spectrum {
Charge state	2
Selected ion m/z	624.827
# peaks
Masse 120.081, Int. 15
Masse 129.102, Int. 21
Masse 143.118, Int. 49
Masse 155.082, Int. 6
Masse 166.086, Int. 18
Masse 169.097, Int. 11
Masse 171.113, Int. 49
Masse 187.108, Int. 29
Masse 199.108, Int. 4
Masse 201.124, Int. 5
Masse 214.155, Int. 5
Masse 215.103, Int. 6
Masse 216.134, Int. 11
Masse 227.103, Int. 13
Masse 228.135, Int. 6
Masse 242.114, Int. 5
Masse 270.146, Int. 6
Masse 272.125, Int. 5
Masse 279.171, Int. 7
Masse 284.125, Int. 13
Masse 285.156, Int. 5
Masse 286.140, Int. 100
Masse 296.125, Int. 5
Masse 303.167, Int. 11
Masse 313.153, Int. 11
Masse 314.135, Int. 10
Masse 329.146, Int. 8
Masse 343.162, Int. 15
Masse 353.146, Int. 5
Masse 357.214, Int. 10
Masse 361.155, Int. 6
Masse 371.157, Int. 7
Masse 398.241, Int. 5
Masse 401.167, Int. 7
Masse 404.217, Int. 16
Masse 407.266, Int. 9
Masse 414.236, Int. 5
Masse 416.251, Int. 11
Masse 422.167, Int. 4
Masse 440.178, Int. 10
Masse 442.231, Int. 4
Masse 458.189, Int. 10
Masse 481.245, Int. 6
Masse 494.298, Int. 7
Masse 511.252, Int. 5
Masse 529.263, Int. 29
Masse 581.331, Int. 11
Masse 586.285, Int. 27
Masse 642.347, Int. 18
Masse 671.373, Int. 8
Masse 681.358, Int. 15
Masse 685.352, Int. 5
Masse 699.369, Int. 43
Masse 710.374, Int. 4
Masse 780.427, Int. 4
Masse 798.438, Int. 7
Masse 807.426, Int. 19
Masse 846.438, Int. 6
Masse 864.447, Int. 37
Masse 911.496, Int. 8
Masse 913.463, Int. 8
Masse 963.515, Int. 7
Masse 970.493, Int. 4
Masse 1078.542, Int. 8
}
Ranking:
  GLDVGPESSKIF (0.99)
Modified residues: none
Calculated mass: 1247.6398 Da
From protein: Probable phosphoglycerate kinase (pgk-1, P91427)
Residues: 312-323
Termini: one end was not made by the enzyme
Stretches of unproven order: G1-L2
Explained peaks:
286.14: b3
143.12: a2
171.11: b2
864.45: y8
529.26: int PESSK
187.11: int DV-28
807.43: y7
642.35: int PESSKI
166.09: y1
404.22: y7^2+
120.08: F immonium
284.13: int GPE
227.10: int PE
216.13: int SK
303.17: int SSK
416.25: int SSKI
581.33: y5
314.14: int PES
407.27: y3
1078.54: y10
371.16: int GPES
401.17: int PESS
279.17: y2
494.30: y4
963.52: y9
155.08: int GP
215.10: int DV
846.44: y8-18
272.13: int DVG
296.13: int PES-18
285.16: int SSK-18
414.24: a5
442.23: b5
199.11: int PE-28
710.37: y6
970.49: b10

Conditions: The sample originates from Caenorhabditis elegans. Recorded for this sample: strain: syp-4::ha(ie29); gfp::cosa-1(meIs8); genotype: HA-tagged SYP-4, GFP-tagged COSA-1; material: meiotic nuclei from germline; time: young adult (48 hours after L1); medium: peptone-enriched nematode growth medium with E. coli OP50; treatment: bait: anti-HA antibody (SYP-4::HA); extract: anti-HA immunoprecipitation, in-gel digestion. The protease here was chymotrypsin.